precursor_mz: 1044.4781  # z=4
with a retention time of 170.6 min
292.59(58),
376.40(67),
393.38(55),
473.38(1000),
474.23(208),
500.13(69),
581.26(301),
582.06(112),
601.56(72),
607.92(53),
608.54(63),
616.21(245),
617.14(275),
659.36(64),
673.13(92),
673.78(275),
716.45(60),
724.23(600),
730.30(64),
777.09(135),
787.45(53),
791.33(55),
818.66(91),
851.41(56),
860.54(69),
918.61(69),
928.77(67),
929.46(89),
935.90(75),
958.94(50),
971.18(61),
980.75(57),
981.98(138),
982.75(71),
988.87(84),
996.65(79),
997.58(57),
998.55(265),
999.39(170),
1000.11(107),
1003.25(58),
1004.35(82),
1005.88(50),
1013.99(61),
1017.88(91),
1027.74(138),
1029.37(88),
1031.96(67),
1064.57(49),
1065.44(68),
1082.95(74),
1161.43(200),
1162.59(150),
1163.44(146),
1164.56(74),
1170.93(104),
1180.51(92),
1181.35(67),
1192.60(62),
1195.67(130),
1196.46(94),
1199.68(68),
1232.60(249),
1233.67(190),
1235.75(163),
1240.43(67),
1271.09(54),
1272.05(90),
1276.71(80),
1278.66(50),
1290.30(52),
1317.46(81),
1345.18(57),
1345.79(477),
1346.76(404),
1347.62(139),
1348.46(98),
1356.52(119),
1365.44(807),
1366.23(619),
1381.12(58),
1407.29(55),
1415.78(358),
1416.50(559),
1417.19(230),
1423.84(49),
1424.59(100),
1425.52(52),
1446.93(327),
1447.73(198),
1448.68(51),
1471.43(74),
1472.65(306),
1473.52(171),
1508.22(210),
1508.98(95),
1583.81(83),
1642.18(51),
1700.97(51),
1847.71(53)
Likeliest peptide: [TMT6plex]-YFDDNNYAITPNQAFFEFIEEEDC[Carbamidomethyl]DQEQPK[TMT6plex] (0.90)
Modified residues: a TMT 6/10/11-plex tag on the N-terminus, carbamidomethylation on C24 and a TMT 6/10/11-plex tag on K30
Molecular formula: C181[13C]8H266N40[15N]2O63S
Explained intensity: 48%
Bond coverage: 12 of 29
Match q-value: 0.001
Peak labels:
y2 473.38
y20^2 1365.44
b10^2 724.23
b9 1345.79
b9+i 1346.76
y21^2 1415.78
b10 1446.93
y22^2 1472.65
b7^2 581.26
b8^2 617.14
b6 998.55
b8 1232.60
y2+i 474.23
b7 1161.43
b10+i 1447.73
b8+i 1233.67
b6+i 999.39
b7+i 1162.59
y17^2 1195.67
y11^2 818.66
y3 601.56
y1 376.40
y4 730.30
b1 393.38

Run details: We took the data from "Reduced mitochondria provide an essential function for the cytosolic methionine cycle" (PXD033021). Sample origin: Paratrimastix pyriformis. Sample conditions: material: cells; tmt channels: differential centrifugation subcellular fractions (LOPIT). Digestion: trypsin. Mass spectrometer Orbitrap Fusion, fragmentation CID. Expect fragment mass errors of up to 0.5 m/z.